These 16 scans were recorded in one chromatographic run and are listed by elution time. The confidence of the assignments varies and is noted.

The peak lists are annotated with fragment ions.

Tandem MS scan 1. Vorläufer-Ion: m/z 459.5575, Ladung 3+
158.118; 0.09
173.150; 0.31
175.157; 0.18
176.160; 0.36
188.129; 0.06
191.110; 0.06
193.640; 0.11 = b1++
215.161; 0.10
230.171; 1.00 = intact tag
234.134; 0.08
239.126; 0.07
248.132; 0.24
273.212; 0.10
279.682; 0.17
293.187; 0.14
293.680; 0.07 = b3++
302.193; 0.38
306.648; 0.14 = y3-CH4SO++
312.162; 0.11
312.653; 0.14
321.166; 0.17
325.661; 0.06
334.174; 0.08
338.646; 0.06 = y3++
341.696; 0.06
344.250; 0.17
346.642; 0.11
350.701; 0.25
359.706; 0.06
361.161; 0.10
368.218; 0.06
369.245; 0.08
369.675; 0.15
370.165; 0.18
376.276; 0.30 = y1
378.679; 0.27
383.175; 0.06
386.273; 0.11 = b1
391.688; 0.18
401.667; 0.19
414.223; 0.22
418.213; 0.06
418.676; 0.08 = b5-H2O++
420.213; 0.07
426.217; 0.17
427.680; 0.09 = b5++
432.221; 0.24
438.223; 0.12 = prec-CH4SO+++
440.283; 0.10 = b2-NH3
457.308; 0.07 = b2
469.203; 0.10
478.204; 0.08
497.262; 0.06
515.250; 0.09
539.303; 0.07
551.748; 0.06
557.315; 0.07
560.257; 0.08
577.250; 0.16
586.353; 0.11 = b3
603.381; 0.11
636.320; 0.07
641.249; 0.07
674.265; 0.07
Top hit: [+229.1629]-RAEDDM[+15.9949]K[+229.1629] + a calcium ion in place of two protons (+37.947 Da) (site open), 40%; or anything else, 60%

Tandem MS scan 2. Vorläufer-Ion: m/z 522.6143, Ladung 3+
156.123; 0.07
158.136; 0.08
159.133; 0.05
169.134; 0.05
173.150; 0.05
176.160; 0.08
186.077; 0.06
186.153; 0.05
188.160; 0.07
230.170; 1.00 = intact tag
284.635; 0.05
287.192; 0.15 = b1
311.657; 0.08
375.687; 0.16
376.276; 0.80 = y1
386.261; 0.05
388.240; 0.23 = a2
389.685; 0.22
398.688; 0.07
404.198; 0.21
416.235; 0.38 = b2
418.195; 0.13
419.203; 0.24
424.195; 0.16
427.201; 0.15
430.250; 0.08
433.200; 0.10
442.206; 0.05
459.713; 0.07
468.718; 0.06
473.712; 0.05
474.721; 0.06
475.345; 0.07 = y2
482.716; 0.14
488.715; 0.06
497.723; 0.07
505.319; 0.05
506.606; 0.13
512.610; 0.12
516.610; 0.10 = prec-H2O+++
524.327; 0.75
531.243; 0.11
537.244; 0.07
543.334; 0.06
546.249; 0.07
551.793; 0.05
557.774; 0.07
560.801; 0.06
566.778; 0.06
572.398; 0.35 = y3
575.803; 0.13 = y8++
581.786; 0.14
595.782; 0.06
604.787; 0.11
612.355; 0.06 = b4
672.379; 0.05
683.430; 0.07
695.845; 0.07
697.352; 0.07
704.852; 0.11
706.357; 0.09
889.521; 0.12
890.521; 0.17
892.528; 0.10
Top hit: [+229.1629]-GEPVQSEPVK[+229.1629], carrying a calcium ion in place of two protons (+37.947 Da) at an undetermined site, 90%
Species: Mus musculus

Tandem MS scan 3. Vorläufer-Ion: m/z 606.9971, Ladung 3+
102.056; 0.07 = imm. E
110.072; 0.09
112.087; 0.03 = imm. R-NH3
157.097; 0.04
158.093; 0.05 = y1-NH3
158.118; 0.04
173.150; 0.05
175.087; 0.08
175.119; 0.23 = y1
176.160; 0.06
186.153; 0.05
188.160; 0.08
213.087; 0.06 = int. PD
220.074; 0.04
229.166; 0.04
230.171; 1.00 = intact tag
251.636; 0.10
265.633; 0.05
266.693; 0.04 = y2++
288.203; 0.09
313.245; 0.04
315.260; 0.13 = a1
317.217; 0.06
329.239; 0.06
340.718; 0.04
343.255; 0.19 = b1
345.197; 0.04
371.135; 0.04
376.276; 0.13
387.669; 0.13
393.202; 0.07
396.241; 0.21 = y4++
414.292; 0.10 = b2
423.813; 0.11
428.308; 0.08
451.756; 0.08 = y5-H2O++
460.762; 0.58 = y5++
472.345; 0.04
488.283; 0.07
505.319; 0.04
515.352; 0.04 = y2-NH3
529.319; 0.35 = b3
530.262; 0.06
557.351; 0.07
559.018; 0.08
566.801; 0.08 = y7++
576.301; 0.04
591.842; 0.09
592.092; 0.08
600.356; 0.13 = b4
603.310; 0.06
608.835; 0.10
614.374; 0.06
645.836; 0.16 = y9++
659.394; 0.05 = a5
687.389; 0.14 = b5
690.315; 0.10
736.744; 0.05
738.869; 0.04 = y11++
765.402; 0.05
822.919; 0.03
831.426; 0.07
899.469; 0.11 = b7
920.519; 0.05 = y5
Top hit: [+229.1629]-IADASPDEGW[+15.9949]K[+229.1629]R, 75%; or anything else, 25%

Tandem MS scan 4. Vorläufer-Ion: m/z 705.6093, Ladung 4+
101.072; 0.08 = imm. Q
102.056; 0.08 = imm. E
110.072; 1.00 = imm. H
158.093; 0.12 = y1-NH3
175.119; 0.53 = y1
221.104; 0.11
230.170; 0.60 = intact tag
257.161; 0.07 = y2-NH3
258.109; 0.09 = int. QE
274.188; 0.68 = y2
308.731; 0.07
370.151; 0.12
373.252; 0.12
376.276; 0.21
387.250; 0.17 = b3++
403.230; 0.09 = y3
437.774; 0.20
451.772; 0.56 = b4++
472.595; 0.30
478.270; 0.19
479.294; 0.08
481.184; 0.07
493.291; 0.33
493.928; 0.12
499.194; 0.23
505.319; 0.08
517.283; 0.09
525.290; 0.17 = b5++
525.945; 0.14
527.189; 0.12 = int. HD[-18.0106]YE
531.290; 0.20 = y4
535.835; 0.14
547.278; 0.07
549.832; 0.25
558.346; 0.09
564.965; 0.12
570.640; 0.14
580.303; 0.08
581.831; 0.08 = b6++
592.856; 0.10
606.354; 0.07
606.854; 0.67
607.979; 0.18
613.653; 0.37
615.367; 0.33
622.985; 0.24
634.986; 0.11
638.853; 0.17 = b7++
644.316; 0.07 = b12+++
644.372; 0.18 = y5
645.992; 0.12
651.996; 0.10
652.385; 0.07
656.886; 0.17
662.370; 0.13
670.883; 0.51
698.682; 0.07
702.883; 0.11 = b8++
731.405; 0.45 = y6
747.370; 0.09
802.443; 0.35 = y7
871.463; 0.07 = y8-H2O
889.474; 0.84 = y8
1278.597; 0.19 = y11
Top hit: [+229.1629]-GK[+229.1629]EEM[+15.9949]LNQHD[-18.0106]YESASLQEVR, 75%; or [+229.1629]-GK[+229.1629]EEM[+15.9949]LNQHDYE[-18.0106]SASLQEVR, 10%; or anything else, 15%
Positional isomers that this scan does not fully resolve.
Species: Mus musculus

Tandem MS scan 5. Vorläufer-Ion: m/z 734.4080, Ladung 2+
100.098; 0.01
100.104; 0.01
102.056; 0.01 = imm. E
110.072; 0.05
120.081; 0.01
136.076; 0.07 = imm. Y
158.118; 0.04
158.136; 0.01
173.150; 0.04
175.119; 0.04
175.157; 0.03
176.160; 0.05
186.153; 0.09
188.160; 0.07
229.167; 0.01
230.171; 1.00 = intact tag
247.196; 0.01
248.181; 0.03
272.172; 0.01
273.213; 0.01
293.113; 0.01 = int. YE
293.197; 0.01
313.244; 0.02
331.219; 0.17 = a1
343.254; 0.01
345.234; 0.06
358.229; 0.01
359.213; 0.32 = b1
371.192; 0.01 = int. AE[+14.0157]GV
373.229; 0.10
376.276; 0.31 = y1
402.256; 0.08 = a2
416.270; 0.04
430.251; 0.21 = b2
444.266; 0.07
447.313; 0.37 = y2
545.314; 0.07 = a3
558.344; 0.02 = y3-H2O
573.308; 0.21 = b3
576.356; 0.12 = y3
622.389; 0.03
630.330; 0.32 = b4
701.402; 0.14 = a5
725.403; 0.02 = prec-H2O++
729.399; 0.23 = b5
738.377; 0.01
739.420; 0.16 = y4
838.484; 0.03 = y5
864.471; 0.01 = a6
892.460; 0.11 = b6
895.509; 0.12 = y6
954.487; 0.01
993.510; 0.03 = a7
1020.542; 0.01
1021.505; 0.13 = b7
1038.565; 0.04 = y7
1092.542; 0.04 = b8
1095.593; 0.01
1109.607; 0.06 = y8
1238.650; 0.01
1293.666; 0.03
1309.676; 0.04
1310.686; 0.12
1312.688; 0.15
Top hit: [+229.1629]-EAE[+14.0157]GVYEAK[+229.1629], 90%
Theoretical neutral mass: 1466.8023 Da
Species: Mus musculus
Residues whose order the peaks leave open: none

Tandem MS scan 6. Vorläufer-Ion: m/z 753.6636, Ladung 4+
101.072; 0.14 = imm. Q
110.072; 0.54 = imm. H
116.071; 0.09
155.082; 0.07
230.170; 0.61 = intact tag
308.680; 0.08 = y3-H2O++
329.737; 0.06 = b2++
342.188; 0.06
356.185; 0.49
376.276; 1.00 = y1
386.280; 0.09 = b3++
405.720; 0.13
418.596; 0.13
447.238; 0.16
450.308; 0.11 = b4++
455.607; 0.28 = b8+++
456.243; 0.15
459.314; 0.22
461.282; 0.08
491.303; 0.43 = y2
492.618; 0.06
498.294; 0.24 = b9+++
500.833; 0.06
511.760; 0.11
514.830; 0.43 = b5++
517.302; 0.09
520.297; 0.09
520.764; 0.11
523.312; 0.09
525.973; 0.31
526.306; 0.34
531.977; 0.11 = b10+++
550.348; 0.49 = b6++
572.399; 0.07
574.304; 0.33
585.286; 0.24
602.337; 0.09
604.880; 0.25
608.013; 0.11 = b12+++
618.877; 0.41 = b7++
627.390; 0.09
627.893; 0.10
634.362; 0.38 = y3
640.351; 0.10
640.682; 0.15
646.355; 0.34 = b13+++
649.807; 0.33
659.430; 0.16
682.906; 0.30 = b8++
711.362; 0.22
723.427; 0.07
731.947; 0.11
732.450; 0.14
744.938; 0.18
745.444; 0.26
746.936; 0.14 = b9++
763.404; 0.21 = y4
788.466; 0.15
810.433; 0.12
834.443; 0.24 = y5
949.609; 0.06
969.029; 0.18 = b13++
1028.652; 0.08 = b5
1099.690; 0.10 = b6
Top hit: [+229.1629]-K[+229.1629]ALQEAHQQTLDDLQAEE[+14.0157]DK[+229.1629], 75%; or [+229.1629]-K[+229.1629]ALQEAHQQTLDDLQAE[+14.0157]EDK[+229.1629], 15%
Positional isomers that this scan does not fully resolve.

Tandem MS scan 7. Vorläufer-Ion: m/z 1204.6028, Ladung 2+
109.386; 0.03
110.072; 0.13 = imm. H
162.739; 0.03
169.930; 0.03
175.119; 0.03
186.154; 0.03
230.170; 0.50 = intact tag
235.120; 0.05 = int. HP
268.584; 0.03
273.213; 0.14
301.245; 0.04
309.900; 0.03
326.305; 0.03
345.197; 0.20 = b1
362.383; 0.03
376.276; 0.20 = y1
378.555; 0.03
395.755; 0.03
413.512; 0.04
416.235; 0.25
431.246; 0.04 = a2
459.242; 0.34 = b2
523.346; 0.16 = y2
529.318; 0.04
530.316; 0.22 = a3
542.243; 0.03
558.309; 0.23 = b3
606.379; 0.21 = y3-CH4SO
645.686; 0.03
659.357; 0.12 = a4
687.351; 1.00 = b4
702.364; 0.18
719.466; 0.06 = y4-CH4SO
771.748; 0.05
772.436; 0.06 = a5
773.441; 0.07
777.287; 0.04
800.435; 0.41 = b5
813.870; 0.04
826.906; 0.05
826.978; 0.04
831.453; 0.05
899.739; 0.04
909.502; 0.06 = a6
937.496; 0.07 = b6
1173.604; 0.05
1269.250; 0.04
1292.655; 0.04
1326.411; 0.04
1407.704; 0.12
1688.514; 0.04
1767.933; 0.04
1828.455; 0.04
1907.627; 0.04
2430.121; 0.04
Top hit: [+229.1629]-N[+0.9840]NVEIHPTSNC[+57.0215]EIM[+15.9949]FK[+229.1629], 90%; or [+229.1629]-N[+0.9840]NVEIHP[+15.9949]TSNC[+57.0215]EIMFK[+229.1629], 5%
Positional isomers that this scan does not fully resolve.
Theoretical neutral mass: 2407.1918 Da
Species: Mus musculus
Residues whose order the peaks leave open: P7-M14

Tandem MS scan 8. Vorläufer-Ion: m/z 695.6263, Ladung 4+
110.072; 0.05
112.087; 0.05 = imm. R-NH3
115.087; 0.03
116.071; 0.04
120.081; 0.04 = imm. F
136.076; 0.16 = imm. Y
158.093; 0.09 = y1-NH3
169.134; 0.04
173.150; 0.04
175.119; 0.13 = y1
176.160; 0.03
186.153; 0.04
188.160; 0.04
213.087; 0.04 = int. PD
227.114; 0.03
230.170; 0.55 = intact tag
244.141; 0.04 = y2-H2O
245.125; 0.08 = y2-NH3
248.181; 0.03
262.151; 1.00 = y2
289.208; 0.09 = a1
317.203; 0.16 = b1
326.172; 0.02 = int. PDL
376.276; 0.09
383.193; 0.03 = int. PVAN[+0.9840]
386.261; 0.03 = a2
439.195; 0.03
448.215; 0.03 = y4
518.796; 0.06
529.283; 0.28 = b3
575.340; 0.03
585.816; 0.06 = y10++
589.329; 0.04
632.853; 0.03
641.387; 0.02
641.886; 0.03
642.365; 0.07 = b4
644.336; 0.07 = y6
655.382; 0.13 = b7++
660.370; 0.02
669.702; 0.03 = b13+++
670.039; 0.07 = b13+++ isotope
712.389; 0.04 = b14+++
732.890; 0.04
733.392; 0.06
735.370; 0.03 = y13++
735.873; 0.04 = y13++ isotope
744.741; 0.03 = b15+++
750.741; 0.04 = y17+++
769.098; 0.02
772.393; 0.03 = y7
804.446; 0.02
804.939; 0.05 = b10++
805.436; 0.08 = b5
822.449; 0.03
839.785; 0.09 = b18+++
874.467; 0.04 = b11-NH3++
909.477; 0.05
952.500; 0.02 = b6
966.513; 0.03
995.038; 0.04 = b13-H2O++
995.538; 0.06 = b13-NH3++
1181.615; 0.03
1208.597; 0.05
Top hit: [+229.1629]-SPDLYFK[+229.1629]PSDRIEQPVAN[+0.9840]SR via the M+1 peak, 90%
Theoretical neutral mass: 2777.4754 Da
Species: Mus musculus
Residues whose order the peaks leave open: P2-D3, P8-D10, R11-E13, A17-N18

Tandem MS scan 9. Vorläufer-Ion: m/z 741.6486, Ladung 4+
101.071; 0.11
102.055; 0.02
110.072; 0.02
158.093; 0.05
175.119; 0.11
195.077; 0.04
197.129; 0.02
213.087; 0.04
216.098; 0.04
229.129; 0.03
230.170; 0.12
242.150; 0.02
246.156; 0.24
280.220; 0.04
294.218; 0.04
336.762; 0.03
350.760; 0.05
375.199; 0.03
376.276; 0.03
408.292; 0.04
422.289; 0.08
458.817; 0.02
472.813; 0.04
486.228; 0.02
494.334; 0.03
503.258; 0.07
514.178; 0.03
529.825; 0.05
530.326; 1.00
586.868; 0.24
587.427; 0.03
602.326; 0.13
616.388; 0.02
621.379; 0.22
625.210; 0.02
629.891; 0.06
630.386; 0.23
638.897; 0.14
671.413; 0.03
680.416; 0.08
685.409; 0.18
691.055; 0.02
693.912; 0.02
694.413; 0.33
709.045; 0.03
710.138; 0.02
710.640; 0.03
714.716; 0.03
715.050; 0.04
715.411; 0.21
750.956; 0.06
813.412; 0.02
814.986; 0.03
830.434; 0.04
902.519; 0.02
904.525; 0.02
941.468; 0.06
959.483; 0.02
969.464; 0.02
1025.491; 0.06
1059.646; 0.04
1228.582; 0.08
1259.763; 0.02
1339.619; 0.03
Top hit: none found

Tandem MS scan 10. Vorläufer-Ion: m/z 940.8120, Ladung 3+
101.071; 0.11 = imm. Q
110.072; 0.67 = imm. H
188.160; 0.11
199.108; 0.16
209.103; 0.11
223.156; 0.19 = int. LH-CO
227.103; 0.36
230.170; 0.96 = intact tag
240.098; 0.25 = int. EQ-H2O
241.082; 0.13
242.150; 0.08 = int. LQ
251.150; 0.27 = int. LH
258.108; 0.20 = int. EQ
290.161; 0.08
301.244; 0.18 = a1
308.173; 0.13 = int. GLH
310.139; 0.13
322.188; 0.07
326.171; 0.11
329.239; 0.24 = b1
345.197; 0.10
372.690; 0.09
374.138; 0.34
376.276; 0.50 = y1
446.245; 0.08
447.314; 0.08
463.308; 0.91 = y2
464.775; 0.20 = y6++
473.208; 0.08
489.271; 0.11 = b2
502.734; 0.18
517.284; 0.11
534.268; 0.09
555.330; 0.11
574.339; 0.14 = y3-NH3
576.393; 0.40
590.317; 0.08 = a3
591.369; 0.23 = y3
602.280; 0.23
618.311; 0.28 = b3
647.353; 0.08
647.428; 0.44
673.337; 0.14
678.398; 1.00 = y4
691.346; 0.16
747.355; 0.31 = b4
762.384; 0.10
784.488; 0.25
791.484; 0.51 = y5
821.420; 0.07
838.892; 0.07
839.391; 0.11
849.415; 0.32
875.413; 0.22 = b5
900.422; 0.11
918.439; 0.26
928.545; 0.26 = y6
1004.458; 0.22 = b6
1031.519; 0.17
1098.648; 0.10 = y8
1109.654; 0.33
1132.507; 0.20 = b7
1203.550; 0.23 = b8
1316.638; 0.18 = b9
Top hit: [+229.1629]-VC[+57.0215]EEQEQALQEM[+15.9949]GLHLSQSK[+229.1629] via the M+2 peak, 99%
Theoretical neutral mass: 2817.4043 Da
Species: Mus musculus
Residues whose order the peaks leave open: Q10-M12, G13-L14

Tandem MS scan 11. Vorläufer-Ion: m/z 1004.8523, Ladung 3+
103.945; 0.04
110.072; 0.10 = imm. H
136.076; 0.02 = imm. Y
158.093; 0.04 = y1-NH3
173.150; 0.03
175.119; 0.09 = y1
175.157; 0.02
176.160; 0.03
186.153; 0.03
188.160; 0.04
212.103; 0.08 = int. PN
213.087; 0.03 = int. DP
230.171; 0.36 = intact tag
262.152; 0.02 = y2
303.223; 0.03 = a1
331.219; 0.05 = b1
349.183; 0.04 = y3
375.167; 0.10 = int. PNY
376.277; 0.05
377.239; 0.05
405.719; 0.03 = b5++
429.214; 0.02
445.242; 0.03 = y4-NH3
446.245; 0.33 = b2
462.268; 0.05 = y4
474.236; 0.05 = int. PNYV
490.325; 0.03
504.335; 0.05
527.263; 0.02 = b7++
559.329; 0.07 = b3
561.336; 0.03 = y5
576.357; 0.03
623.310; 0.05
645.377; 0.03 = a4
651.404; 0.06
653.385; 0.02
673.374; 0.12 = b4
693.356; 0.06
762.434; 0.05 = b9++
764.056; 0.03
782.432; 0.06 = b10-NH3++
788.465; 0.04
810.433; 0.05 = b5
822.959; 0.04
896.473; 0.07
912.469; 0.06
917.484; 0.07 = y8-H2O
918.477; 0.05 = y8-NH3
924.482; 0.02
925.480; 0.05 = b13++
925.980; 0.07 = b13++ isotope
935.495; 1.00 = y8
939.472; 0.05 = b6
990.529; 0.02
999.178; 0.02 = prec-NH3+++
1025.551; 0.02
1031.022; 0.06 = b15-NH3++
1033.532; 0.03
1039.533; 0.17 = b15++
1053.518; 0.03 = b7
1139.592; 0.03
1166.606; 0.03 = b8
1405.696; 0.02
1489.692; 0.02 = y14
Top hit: [+229.1629]-TDLNHENLK[+229.1629]GGD[-18.0106]DLDPNYVLSSR, 40%; or [+229.1629]-TDLNHENLK[+229.1629]GGDD[-18.0106]LDPNYVLSSR, 40%; or anything else, 20%
Positional isomers that this scan does not fully resolve.
Species: Mus musculus

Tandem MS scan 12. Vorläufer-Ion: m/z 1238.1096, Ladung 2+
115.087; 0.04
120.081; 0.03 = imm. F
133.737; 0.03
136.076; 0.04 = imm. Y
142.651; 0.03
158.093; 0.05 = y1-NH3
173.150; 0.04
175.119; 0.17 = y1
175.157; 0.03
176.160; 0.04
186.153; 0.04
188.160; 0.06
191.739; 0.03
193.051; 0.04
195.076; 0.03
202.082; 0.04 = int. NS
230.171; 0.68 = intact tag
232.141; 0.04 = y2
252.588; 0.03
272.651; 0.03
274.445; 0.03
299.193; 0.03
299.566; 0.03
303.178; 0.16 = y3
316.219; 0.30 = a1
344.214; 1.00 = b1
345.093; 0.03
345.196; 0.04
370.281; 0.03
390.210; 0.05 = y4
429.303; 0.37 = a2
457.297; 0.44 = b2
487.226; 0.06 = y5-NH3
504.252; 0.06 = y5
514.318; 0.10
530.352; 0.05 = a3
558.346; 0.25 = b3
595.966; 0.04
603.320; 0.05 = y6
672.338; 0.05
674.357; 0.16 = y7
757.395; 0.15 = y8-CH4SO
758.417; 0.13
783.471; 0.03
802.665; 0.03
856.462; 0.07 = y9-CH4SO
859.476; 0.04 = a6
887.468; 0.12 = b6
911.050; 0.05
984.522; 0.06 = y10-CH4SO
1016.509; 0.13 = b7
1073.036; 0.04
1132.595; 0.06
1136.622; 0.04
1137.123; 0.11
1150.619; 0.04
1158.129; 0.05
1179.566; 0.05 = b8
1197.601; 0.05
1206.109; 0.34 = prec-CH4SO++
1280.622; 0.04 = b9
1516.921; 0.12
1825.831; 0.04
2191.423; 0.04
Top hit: [+229.1629]-NLTE[+14.0157]GEEYTFQVM[+15.9949]AVNSAGR, 85%; or anything else, 15%
Theoretical neutral mass: 2474.1950 Da
Species: Mus musculus
Residues whose order the peaks leave open: E4-E6, F10-M13

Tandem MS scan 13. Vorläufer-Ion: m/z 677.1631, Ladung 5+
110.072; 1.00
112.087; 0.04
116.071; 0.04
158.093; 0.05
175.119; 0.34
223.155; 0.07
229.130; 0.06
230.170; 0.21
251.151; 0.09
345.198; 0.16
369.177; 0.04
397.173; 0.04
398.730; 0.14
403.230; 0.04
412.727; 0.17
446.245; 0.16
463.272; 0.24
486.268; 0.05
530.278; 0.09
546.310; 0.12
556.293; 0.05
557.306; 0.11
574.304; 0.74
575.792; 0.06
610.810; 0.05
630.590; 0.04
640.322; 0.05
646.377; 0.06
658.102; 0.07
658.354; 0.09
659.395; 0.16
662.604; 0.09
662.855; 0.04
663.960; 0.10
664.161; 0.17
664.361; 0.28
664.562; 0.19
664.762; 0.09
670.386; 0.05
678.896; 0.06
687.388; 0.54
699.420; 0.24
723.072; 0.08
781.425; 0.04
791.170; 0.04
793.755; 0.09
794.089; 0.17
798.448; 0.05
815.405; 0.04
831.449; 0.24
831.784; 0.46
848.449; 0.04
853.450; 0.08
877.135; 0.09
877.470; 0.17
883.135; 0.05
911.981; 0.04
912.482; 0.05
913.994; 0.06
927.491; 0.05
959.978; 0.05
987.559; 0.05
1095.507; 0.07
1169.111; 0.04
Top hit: no reliable match

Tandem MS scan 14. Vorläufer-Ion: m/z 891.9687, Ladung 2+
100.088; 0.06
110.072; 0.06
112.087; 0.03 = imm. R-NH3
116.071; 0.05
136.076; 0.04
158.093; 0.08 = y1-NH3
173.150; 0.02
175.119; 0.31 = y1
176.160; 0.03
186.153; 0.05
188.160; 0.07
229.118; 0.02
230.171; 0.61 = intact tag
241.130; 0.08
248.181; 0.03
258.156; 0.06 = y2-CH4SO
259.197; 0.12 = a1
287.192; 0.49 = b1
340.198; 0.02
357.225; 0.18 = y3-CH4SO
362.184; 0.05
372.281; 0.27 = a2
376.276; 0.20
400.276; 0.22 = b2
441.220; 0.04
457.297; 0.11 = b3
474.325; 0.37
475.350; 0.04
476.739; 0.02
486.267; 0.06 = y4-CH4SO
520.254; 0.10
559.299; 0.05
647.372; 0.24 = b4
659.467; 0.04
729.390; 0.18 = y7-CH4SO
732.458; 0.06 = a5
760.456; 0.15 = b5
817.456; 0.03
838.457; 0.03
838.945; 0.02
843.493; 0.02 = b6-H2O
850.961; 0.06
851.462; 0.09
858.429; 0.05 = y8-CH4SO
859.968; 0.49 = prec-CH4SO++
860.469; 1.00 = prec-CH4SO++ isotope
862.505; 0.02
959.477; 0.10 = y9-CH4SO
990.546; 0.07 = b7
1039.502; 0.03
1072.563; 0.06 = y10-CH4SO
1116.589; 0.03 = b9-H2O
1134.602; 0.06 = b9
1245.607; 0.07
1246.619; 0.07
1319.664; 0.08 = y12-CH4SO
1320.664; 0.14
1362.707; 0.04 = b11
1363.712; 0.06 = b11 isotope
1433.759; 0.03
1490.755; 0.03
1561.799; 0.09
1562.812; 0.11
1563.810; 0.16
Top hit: [+229.1629]-GIGW[+3.9949]LTEGSVEVM[+15.9949]R, 90%
Theoretical neutral mass: 1781.9185 Da
Species: Mus musculus
Residues whose order the peaks leave open: T6-E7, G8-S9, V10-E11, V12-M13

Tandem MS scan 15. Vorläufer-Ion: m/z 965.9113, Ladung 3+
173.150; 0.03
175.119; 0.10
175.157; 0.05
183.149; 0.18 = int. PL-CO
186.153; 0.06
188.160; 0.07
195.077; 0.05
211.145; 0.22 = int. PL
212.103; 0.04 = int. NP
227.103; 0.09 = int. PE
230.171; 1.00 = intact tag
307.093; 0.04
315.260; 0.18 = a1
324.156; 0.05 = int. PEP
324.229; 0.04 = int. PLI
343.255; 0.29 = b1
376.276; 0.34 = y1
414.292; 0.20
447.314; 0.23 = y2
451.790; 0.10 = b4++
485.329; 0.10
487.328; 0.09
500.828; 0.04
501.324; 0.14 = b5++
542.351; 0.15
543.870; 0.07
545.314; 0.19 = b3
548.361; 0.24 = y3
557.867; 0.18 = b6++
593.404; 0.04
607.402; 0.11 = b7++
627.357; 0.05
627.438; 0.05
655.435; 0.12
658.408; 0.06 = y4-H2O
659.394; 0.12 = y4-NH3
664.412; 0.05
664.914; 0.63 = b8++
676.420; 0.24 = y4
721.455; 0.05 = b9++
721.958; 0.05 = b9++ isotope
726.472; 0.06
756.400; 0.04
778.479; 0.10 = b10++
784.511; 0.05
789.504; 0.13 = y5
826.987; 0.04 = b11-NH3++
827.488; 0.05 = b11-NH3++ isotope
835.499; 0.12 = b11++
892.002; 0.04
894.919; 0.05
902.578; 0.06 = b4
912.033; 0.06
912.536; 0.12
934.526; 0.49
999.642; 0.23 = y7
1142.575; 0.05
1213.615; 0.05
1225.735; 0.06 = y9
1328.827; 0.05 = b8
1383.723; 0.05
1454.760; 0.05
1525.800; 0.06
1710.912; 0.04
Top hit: [+229.1629]-ISDK[+229.1629]VLVDINNPEPLIQTAK[+229.1629] via the M+1 peak, 99%
Theoretical neutral mass: 2893.7097 Da
Species: Mus musculus
Residues whose order the peaks leave open: S2-D3, P12-E13, P14-L15

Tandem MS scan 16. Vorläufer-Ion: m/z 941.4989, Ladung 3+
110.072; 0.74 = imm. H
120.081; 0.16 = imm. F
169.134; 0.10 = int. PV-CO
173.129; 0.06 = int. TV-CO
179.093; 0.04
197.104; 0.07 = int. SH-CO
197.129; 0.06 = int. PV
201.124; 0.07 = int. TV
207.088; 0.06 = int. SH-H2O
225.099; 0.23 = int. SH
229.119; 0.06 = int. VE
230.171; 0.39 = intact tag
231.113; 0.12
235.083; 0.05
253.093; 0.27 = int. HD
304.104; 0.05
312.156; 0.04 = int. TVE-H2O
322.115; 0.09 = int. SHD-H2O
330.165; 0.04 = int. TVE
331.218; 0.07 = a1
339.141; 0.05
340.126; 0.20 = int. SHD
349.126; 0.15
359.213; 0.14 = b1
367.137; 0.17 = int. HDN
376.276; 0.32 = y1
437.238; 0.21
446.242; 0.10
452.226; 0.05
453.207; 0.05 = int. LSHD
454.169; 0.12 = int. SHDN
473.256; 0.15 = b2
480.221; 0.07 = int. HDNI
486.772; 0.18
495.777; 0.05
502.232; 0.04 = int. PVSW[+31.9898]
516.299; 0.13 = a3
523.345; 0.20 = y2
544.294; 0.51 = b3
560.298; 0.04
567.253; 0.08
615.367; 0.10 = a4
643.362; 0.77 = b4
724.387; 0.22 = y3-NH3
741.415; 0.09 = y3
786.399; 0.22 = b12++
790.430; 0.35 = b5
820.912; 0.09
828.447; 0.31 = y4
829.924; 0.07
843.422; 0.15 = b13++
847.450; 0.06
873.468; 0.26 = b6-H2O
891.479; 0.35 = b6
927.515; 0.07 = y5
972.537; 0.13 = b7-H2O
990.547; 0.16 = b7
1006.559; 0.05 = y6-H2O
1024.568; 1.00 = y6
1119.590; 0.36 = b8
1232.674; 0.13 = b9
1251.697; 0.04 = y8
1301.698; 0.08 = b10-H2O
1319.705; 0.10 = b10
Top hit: [+229.1629]-ENAVFTVELSHDNIPVSW[+31.9898]FK[+229.1629], 90%
Theoretical neutral mass: 2821.4692 Da
Species: Mus musculus
Residues whose order the peaks leave open: H11-D12

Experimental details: Sample from Mus musculus. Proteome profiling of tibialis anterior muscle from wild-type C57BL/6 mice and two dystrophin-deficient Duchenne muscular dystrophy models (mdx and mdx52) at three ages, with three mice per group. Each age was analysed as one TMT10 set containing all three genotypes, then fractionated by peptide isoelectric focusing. Sample conditions: strain: C57BL/6 background; material: tibialis anterior muscle; health: mixed: healthy and Duchenne muscular dystrophy models; time: 16 weeks of age; multiplexed genotypes: wild type, mdx, mdx52 (3 mice each); fraction: IEF fraction 51. The proteins had been digested by trypsin. Instrument = Q Exactive; fragmentation = HCD.